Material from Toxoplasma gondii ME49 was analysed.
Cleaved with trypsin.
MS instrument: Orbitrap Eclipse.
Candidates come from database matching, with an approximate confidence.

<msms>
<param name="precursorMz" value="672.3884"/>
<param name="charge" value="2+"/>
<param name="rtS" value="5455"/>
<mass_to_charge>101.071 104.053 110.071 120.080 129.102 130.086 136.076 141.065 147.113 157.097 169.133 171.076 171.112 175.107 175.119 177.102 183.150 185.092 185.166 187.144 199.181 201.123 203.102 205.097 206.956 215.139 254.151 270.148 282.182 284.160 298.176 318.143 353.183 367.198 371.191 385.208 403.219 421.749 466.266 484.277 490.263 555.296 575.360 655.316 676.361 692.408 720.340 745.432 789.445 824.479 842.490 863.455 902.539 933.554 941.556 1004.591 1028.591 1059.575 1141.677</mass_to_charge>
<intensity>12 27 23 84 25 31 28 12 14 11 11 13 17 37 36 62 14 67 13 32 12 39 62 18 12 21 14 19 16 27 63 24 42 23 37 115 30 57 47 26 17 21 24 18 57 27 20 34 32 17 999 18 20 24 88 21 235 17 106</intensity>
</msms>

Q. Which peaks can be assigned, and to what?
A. 842.490 y7, 1028.591 y9, 385.208 b4-H2O, 1141.677 y10, 941.556 y8, 185.092 b2-H2O, 298.176 b3-H2O, 203.102 b2, 421.749 y7^2+, 201.123 internal LS, 175.107 a2, 371.191 internal SVPS, 175.119 y1, 745.432 y6, 187.144 internal TL-CO, 403.219 b4, 284.160 internal SVP, 484.277 b5-H2O, 215.139 internal TL, 555.296 internal PSAWL, 824.479 y7-H2O

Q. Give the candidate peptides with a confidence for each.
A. TTLSVPSAWLLR (99%)

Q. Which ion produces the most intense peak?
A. The annotation at m/z 842.490 is y7, which stands for the last 7 residues (PSAWLLR), charge 1+.

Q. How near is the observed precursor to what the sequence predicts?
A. Error in ppm: +1.0 (calculated m/z 672.3877).

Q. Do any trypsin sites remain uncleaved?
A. Missed sites: 0.

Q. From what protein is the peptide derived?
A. Tetratricopeptide repeat-containing protein (TGME49_255340, A0A125YQ18), residues 931 to 942.